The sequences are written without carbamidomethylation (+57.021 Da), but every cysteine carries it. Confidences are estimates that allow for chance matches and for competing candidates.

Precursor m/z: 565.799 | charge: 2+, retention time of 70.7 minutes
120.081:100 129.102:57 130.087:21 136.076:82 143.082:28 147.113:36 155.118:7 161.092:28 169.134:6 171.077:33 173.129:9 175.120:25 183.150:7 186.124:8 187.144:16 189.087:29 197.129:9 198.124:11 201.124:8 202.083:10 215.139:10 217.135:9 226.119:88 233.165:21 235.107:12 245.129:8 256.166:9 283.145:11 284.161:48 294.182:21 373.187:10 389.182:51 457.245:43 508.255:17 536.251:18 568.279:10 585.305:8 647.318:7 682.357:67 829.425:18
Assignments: 147.113 [y1]; 294.182 [y2]; 457.245 [y3]; 585.305 [y4]; 682.357 [y5]; 829.425 [y6]; 189.087 [b2]; 129.102 [y1-H2O]; 130.087 [y1-NH3]; 568.279 [y4-NH3]; 171.077 [b2-H2O]; 284.161 [b3-H2O]; 161.092 [a2]; 187.144 [internal TL-CO]; 197.129 [internal TL-H2O]; 198.124 [internal PQ-CO]; 215.139 [internal TL]; 217.135 [internal FP-CO]; 226.119 [internal PQ]; 245.129 [internal FP]; 373.187 [internal FPQ]; 389.182 [internal PQY]; 536.251 [internal FPQY]; 120.081 [imm F]; 136.076 [imm Y]
ID: STLFPQYFK - 0.99
Calculated mass: 1129.5808 Da
Bond coverage: 7 of 8
Protein match: Uncharacterized protein (TDE_0533, Q73QB0)
Species: Treponema denticola
Measured neutral mass: 1129.583 Da
Residues the ladder does not order: S1-T2

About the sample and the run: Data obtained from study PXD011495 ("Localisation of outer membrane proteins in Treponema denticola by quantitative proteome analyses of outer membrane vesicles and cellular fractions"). Source organism: Treponema denticola ATCC 35405. The sample: strain: ATCC 35405. Peptides were generated by digestion with trypsin. Mass spectrometer Q Exactive, fragmentation HCD.